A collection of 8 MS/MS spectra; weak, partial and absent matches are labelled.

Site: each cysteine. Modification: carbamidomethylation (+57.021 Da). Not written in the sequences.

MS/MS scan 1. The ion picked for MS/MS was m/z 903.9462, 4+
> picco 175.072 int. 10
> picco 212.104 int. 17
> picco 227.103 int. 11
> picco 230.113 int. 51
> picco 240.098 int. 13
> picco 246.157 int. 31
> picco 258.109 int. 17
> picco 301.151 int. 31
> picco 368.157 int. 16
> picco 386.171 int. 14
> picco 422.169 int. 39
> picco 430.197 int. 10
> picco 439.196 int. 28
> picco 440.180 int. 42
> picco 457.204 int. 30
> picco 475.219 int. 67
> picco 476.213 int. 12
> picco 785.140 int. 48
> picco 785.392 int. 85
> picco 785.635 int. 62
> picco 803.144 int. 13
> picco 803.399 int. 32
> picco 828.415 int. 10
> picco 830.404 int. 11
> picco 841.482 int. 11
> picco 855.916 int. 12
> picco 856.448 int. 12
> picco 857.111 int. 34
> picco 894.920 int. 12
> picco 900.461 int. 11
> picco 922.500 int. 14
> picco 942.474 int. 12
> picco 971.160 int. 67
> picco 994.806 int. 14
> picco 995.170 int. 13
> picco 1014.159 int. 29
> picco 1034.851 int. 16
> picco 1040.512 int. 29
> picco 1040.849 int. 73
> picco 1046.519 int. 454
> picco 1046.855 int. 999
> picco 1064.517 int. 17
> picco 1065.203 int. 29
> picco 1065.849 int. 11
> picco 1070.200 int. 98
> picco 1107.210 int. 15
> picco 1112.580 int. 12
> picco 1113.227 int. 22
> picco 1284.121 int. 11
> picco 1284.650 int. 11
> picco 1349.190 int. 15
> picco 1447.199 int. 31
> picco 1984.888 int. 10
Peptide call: SSTQAPESQESQEELHYATLNFPGVRPRPEAR isolated at M+1
Conf.: possible, 45%
Next best: SSTQAPESQESQ(deam)EELHYATLNFPGVRPRPEAR [unlikely, 30%]; SSTQAPESQESQEELHYATLN(deam)FPGVRPRPEAR [unlikely, 10%]
Assigned peaks for the first candidate: 1046.86 [y(27)³⁺ iso1]; 1046.52 [y(27)³⁺]; 1070.20 [y(28)³⁺]; 971.16 [y(25)³⁺]; 475.22 [b(5)]; 301.15 [int(TQA)]; 246.16 [y(2)]; 457.20 [b(5)-H2O]; 1014.16 [y(26)³⁺]; 258.11 [b(3)-H2O]; 386.17 [b(4)-H2O]; 922.50 [y(16)²⁺]; 856.45 [y(22)³⁺]; 175.07 [b(2)]

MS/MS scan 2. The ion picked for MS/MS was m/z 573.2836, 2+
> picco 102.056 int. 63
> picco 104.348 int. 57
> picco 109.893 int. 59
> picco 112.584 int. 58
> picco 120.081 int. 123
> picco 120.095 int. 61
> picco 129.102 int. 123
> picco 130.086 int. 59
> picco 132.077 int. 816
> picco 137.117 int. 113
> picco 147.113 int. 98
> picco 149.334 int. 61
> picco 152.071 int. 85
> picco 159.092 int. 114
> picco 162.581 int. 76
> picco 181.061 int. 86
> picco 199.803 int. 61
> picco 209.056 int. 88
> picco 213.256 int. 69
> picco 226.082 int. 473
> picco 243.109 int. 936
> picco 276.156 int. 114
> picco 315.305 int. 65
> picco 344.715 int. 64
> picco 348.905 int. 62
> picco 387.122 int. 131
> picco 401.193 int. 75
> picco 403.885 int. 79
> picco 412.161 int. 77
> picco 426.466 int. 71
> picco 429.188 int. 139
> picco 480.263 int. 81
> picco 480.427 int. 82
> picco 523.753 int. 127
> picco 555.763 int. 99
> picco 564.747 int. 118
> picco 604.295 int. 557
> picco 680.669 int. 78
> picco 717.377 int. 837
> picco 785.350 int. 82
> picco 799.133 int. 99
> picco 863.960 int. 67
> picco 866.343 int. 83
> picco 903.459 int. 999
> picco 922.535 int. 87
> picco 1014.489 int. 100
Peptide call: NQWIDNVEK
Conf.: probable, 85%
Assigned peaks: 903.46 [y(7)]; 243.11 [b(2)]; 717.38 [y(6)]; 604.30 [y(5)]; 226.08 [b(2)-NH3]; 429.19 [b(3)]; 129.10 [y(1)-H2O]; 276.16 [y(2)]; 159.09 [W immonium]; 1014.49 [y(8)-NH3]; 147.11 [y(1)]; 412.16 [b(3)-NH3]; 401.19 [a(3)]; 102.06 [E immonium]; 130.09 [y(1)-NH3]

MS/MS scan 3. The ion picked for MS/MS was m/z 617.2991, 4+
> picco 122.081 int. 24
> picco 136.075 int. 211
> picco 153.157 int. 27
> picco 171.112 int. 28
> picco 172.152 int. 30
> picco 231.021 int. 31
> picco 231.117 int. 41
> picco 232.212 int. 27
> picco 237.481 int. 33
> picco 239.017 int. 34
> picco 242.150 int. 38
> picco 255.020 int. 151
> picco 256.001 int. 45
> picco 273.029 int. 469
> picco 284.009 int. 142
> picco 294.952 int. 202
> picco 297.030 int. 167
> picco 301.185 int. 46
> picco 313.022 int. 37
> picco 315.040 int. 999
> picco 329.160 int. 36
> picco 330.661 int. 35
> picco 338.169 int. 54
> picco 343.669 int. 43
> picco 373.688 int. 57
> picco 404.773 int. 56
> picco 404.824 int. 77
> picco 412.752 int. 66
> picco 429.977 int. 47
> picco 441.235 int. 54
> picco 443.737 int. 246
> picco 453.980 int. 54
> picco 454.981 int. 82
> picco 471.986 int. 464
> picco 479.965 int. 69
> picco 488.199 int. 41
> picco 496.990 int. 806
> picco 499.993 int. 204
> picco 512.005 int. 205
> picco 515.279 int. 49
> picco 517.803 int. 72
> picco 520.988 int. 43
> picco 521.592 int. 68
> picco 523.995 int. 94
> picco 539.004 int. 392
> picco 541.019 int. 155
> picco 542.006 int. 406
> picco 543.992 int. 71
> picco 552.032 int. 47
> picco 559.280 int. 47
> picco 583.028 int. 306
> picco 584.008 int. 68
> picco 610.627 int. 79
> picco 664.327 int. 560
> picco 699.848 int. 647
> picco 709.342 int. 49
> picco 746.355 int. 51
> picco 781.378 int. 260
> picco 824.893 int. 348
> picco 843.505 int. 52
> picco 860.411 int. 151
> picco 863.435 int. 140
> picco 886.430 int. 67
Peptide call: TQSSASLAASYAAQQHPQAAASYR isolated at M+1
Conf.: probable, 90%
Assigned peaks: 699.85 [y(13)²⁺]; 664.33 [y(12)²⁺]; 824.89 [y(15)²⁺]; 781.38 [y(14)²⁺]; 136.08 [Y immonium]; 860.41 [y(16)²⁺]; 863.44 [y(8)]; 886.43 [b(10)-H2O]

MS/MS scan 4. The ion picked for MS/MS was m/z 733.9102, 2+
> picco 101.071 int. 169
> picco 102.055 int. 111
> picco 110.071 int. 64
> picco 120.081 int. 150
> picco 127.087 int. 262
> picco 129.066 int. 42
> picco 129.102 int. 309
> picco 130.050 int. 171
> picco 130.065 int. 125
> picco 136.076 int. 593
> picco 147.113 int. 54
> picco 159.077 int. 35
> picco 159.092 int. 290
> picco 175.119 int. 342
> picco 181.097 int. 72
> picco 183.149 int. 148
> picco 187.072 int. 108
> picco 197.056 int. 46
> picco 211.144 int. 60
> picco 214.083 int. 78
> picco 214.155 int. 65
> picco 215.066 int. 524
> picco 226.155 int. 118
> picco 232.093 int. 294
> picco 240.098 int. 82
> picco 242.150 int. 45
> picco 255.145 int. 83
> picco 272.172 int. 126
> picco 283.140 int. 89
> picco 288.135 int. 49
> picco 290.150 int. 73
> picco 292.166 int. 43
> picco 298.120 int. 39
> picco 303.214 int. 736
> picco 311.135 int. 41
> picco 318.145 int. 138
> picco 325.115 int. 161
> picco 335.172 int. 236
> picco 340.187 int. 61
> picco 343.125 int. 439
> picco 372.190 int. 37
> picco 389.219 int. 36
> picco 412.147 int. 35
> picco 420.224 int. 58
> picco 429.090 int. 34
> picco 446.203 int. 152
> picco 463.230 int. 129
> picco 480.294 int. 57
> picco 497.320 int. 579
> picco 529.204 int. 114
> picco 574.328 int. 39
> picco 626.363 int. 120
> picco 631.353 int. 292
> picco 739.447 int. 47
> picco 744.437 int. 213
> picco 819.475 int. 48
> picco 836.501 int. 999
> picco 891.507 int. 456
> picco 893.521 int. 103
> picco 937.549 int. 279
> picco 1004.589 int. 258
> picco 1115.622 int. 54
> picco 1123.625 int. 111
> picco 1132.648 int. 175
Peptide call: (carb)-YKQIFLGGVDKR
Conf.: confident, 99%
Assigned peaks: 303.21 [y(2)]; 136.08 [Y immonium]; 891.51 [y(8)]; 175.12 [y(1)]; 631.35 [y(6)]; 1004.59 [y(9)]; 335.17 [b(2)]; 744.44 [y(7)]; 1132.65 [y(10)]; 101.07 [Q immonium]; 446.20 [b(3)-NH3]; 120.08 [F immonium]; 318.15 [b(2)-NH3]; 463.23 [b(3)]; 1115.62 [y(10)-NH3]; 574.33 [y(5)]; 389.22 [int(QIF)]

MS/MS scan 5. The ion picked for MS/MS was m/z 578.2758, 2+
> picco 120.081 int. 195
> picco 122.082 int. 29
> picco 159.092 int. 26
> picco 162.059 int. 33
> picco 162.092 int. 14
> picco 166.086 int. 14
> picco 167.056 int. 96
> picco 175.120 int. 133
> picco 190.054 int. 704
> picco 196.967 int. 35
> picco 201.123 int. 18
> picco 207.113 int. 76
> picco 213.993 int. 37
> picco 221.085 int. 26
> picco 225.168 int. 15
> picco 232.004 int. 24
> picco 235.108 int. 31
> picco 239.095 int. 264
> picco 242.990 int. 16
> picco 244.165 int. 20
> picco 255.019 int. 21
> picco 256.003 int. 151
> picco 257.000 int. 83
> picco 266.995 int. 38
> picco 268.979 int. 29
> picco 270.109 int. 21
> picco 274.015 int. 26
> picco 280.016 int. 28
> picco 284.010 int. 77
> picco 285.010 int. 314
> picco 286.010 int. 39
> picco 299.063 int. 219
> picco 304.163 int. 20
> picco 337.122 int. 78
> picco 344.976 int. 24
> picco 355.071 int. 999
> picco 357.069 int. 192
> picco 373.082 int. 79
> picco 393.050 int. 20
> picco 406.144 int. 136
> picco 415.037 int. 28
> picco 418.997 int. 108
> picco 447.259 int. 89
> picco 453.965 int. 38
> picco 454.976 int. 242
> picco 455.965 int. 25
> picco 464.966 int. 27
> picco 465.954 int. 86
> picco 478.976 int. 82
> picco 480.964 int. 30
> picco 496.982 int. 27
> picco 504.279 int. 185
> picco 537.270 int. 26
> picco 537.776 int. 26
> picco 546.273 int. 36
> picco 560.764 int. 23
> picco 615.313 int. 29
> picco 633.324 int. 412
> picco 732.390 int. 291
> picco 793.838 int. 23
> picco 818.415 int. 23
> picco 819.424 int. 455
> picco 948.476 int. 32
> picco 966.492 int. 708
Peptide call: (ac)-M(ox)FSVESLER
Conf.: confident, 99%
Assigned peaks: 966.49 [y(8)]; 190.05 [b(1)]; 819.42 [y(7)]; 633.32 [y(5)]; 732.39 [y(6)]; 120.08 [F immonium]; 504.28 [y(4)]; 406.14 [b(3)-H2O]; 175.12 [y(1)]; 337.12 [b(2)]; 207.11 [int(FS-CO)]; 546.27 [p-CH4SO²⁺]; 162.06 [a(1)]; 948.48 [y(8)-H2O]; 235.11 [int(FS)]; 615.31 [y(5)-H2O]; 304.16 [y(2)]; 201.12 [int(SL)]

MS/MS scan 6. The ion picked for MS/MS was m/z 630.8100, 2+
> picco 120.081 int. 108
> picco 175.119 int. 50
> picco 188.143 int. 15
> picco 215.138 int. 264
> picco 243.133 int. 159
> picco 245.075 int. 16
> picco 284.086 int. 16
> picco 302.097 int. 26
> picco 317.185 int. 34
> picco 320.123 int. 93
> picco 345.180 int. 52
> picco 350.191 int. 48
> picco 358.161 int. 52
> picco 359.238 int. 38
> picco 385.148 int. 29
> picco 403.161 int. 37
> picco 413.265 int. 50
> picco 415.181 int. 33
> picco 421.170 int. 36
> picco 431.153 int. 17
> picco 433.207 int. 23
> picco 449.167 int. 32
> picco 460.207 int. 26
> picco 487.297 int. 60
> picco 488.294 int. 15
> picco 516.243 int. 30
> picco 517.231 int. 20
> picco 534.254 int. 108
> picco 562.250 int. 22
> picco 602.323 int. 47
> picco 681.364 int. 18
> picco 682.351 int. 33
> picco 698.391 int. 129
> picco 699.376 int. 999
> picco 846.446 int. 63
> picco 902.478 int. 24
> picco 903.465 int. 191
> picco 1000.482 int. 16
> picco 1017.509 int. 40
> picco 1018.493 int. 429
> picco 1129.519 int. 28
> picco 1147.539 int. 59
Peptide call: LEDGFPN(deam)QALR
Conf.: probable, 85%
Assigned peaks: 699.38 [y(6)]; 1018.49 [y(9)]; 215.14 [a(2)]; 903.47 [y(8)]; 243.13 [b(2)]; 120.08 [F immonium]; 534.25 [a(5)]; 320.12 [int(DGF)]; 846.45 [y(7)]; 487.30 [y(4)]; 1147.54 [y(10)]; 358.16 [b(3)]; 175.12 [y(1)]; 350.19 [y(6)²⁺]; 602.32 [y(5)]; 359.24 [y(3)]; 415.18 [b(4)]; 682.35 [y(6)-NH3]; 449.17 [int(EDGF)]; 1129.52 [y(10)-H2O]; 302.10 [int(EDG)]; 562.25 [b(5)]; 284.09 [int(EDG-H2O)]; 1000.48 [y(9)-H2O]; 245.08 [int(ED)]

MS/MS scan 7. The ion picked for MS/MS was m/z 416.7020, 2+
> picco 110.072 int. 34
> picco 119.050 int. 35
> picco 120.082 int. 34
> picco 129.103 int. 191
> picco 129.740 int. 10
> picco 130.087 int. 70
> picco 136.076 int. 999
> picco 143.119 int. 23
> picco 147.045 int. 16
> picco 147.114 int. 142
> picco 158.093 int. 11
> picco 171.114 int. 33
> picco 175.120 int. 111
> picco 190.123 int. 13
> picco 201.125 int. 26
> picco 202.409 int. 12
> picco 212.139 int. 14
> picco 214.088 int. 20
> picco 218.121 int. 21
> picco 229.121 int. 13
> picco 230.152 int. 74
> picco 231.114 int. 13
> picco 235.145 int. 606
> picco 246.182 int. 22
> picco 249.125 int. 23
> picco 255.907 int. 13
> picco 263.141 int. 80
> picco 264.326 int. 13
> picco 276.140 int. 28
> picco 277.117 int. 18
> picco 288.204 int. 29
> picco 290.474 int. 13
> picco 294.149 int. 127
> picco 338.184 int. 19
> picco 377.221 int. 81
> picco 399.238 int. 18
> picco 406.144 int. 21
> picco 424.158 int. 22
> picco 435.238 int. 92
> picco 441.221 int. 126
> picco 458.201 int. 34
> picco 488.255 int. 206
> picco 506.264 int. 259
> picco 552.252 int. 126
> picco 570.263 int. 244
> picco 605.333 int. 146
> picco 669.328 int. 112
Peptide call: YVEFM(ox)K
Conf.: confident, 99%
Assigned peaks: 136.08 [Y immonium]; 235.15 [a(2)]; 506.26 [y(4)-CH4SO]; 570.26 [y(4)]; 129.10 [y(1)-H2O]; 605.33 [y(5)-CH4SO]; 147.11 [y(1)]; 294.15 [y(2)]; 552.25 [y(4)-H2O]; 441.22 [y(3)]; 669.33 [y(5)]; 377.22 [y(3)-CH4SO]; 263.14 [b(2)]; 230.15 [y(2)-CH4SO]; 130.09 [y(1)-NH3]; 120.08 [F immonium]; 276.14 [y(2)-H2O]; 201.13 [int(VE-CO)]; 249.13 [int(EF-CO)]; 424.16 [int(EFM(ox))]; 406.14 [int(EFM(ox)-H2O)]; 277.12 [int(EF)]; 229.12 [int(VE)]

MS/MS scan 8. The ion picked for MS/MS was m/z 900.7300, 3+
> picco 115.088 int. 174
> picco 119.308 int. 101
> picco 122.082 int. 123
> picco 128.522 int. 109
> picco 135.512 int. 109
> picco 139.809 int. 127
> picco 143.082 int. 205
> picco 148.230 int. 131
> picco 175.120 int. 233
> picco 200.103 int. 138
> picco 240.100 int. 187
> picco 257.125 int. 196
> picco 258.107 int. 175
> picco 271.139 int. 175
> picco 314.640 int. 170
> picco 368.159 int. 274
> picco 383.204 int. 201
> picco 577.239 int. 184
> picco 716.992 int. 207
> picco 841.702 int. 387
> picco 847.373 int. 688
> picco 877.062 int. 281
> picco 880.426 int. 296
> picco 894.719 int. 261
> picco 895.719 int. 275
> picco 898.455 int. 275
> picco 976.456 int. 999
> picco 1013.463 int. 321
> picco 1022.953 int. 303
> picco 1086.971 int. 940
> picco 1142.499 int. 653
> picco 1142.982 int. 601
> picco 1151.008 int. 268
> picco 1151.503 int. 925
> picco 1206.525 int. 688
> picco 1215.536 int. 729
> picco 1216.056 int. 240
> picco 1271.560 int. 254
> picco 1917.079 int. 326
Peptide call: AAQQQ(deam)EEQEEKEEEDDEQTLHR
Conf.: possible, 55%
Next best: AAQQ(deam)QEEQEEKEEEDDEQTLHR [unlikely, 20%]; AAQQQEEQEEKEEEDDEQTLHR isolated at M+1 [unlikely, 10%]
Assigned peaks for the first candidate: 1086.97 [y(17)²⁺]; 1151.50 [y(18)²⁺]; 1215.54 [y(19)²⁺]; 1206.53 [y(19)-H2O²⁺]; 1142.50 [y(9)]; 1142.98 [y(18)-NH3²⁺]; 1013.46 [y(8)]; 880.43 [y(7)-H2O]; 898.46 [y(7)]; 894.72 [p-H2O³⁺]; 1271.56 [y(10)]; 175.12 [y(1)]; 143.08 [b(2)]; 383.20 [y(6)-H2O²⁺]; 257.13 [int(QQ)]; 271.14 [b(3)]; 115.09 [a(2)]; 200.10 [int(AQ)]

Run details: Origin (species): Homo sapiens. Protease: trypsin. Dissociation method: HCD.